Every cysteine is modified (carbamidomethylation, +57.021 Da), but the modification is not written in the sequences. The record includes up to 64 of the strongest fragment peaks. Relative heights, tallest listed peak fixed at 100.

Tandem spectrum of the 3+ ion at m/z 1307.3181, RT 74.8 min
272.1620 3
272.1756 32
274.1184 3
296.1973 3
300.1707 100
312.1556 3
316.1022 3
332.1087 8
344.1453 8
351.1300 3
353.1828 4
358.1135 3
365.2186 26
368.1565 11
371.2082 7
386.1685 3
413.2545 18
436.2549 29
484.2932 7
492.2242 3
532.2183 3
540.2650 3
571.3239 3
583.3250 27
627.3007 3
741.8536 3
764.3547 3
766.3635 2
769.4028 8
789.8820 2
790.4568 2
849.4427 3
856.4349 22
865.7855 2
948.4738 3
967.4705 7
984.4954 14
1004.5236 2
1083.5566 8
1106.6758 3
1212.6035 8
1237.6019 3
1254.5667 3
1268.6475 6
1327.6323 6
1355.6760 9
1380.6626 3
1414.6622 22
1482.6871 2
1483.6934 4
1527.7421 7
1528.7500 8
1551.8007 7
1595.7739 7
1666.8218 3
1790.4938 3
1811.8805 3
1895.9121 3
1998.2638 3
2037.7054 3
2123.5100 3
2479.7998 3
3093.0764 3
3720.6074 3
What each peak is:
y3 +FAK: 365.2186
y4 +A: 436.2549
y5 +F: 583.3250
y6 +W: 769.4028
y7 +S: 856.4349
y8 +Q: 984.4954
y9 +V: 1083.5566
y10 +E: 1212.6035
y11 +D: 1327.6323
y12 +S: 1414.6622
y13 +L: 1527.7421
b2 +LW: 300.1707
b3 +I: 413.2545
b4 +A: 484.2932
b5 +S: 571.3239
b11: 1268.6475
b12 +S: 1355.6760
b14 +PV: 1551.8007
b15 +D: 1666.8218
y8-NH3: 967.4705
a2: 272.1756
internal IAS: 272.1620
internal SW: 274.1184
internal PVD: 312.1556
internal SDE: 332.1087
internal DLD: 344.1453
internal EQQ-H2O: 368.1565
internal WIA: 371.2082
internal EQQ: 386.1685
internal SWFA: 492.2242
internal PVDLD: 540.2650
y13 13C: 1528.7500
Candidate: LWIASSCSLLHSPVDLDLEQQLSDEVQSWFAFAK
Certainty: 0.99
Modifications: only the fixed ones; Molecular formula: C178H267N43O55S; Calculated mass: 3918.9138 Da; Mass error: +4.8 ppm; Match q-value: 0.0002; From protein: 5-methyltetrahydropteroyltriglutamate--homocysteine methyltransferase (metE, A0A289GBF6); Protein positions: 320-353; Organism: Vibrio anguillarum; Order taken from the database: L1-W2, S6-H11, P13-V14, L16-Q21, F32-K34

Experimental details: Species of origin: Vibrio anguillarum. The peptides result from digestion with trypsin. Precursors were fragmented using HCD; instrument: Q Exactive.